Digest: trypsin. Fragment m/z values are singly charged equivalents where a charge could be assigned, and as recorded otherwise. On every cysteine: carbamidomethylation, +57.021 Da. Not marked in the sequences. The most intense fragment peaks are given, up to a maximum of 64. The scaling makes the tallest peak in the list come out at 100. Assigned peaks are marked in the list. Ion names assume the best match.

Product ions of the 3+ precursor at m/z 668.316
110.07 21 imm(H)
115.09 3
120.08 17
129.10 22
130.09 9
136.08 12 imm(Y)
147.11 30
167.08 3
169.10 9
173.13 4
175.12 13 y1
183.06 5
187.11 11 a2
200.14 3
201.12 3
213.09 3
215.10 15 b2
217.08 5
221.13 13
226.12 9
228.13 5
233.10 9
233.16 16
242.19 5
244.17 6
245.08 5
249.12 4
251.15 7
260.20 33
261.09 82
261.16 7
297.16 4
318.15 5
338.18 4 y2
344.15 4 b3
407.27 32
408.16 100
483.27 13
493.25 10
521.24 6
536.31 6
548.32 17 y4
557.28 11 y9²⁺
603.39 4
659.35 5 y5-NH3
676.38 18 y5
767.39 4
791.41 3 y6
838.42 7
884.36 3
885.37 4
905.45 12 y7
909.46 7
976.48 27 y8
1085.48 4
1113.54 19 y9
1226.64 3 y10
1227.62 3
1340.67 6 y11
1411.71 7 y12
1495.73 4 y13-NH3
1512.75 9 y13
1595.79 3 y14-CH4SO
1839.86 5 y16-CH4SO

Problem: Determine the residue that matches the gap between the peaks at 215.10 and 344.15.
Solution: Gap: 129.05 | Match: glutamate (E) | Residue mass: 129.04

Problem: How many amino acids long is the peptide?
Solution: Number of residues: 17.

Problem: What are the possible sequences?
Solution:
  VDEM[Oxidation]TANLHANDQPIYR [99%]

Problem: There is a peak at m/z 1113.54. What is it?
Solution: m/z 1113.54 is y9: the last 9 residues (HANDQPIYR), charge 1+.

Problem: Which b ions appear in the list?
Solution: b2 and b3.